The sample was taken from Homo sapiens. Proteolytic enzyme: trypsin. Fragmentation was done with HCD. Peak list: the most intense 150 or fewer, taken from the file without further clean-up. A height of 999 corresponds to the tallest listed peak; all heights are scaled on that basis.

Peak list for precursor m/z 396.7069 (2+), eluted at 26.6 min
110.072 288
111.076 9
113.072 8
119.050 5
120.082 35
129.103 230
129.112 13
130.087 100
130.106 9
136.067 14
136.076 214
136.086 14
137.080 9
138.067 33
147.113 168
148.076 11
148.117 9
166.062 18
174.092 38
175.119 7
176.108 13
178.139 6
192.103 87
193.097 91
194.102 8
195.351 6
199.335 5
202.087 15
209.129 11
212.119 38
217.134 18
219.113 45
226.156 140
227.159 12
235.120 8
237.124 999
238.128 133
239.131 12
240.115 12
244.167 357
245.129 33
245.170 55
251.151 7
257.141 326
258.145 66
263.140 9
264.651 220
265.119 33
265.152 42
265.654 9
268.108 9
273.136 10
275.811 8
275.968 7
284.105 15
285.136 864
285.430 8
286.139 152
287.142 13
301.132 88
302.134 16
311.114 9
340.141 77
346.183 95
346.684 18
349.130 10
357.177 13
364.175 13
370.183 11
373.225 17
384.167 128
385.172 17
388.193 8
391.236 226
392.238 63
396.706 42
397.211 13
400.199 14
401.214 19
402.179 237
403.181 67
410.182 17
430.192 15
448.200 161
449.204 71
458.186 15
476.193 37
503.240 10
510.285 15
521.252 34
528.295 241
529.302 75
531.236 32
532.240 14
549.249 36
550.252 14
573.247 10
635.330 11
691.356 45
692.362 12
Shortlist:
1) TYHFPK: high
PTMs: none
Elemental formula: C39H53N9O9
Calculated monoisotopic mass: 791.3966 Da
Mass error: +3.3 ppm
Explained intensity: 88%
Backbone bonds with an ion: 5 of 5
Residues the ladder does not order: none
Peak identities:
a2	237.12
int(HF)	285.14
y2	244.17
int(HF-28)	257.14
imm H	110.07
y4	528.30
b3	402.18
y1-18	129.10
y3	391.24
y4^2	264.65
imm Y	136.08
y1	147.11
int(YHF)	448.20
int(HF) 13C	286.14
y2-18	226.16
a2 13C	238.13
b3-18	384.17
y1-17	130.09
y5^2	346.18
int(YH)	301.13
y4 13C	529.30
int(YHF) 13C	449.20
b3 13C	403.18
int(HF-28) 13C	258.15
y3 13C	392.24
y2 13C	245.17
y5	691.36
y4^2 13C	265.15
parent^2	396.71
b4	549.25
imm F	120.08
a4	521.25
b2	265.12
int(FP)	245.13
b4-18	531.24
y5^2 13C	346.68
int(FP-28)	217.13
y3-18	373.23
b3-18 13C	385.17
int(YH) 13C	302.13
y4-18	510.29
b4-18 13C	532.24
b4 13C	550.25
parent^2 13C	397.21
int(HF) 13C2	287.14
y2-18 13C	227.16
a2 13C2	239.13
y5 13C	692.36
int(YH-28)	273.14
y1-18 13C	130.11
y4^2 13C2	265.65
y1 13C	148.12
imm H 13C	111.08
imm Y 13C	137.08
parent-17^2	388.19